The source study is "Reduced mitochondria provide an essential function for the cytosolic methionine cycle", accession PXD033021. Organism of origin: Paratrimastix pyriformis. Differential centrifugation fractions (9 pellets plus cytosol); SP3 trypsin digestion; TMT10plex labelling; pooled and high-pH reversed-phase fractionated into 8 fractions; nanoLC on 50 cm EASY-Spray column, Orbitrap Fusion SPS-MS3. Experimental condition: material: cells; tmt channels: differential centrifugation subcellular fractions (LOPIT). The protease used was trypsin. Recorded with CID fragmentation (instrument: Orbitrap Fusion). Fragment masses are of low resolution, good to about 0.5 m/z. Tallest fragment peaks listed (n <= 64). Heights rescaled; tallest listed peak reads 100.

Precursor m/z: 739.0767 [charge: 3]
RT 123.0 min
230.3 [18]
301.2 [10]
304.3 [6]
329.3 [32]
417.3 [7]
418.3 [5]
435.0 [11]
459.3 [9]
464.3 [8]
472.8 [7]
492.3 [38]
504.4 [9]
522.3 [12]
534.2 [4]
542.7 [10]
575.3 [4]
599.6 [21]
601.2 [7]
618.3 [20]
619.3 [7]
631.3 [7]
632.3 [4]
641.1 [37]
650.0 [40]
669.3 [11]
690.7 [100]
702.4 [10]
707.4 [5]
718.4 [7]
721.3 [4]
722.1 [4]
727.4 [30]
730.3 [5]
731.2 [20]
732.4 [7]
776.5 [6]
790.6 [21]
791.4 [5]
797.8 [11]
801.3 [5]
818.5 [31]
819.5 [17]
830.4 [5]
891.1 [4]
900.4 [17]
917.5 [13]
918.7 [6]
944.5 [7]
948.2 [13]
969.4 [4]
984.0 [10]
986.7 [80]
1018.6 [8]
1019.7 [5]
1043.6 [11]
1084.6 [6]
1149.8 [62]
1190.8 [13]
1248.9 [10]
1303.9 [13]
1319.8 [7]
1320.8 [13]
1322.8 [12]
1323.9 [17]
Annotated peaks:
230.3  b2^2
304.3  y2
417.3  y3
435.0  b6^2
459.3  b2
504.4  y4
542.7  b8^2
599.6  b9^2
601.2  y5-NH3
618.3  y5
619.3  y5+i
641.1  b10-H2O^2
650.0  b10^2
669.3  b4
690.7  b11-H2O^2
731.2  y6
790.6  b13-H2O^2
818.5  y7
819.5  y7+i
830.4  y15^2
891.1  b15-H2O^2
900.4  y8-NH3 or b15^2
917.5  y8
918.7  y8+i
969.4  b7
1018.6  y9
1019.7  y9+i
1084.6  b8
Peptide call: [+229.1629]-TQPIQATDLTVSLNSLER - high, 99%
Modifications: a TMT 6/10/11-plex tag on the N-terminus; Elemental formula: C92[13C]4H164N25[15N]O33; Calculated monoisotopic mass: 2214.2059 Da; Matched intensity: 49%; Bonds covered: 14 of 17; Source protein: Ubiquitin carboxyl-terminal hydrolase (PAPYR_1469, A0ABQ8UTS0); Protein positions: 427-444; Species: Paratrimastix pyriformis; Measured neutral mass: 2214.208 Da; Order not shown by the fragments: T1-Q2, Q5-A6, E17-R18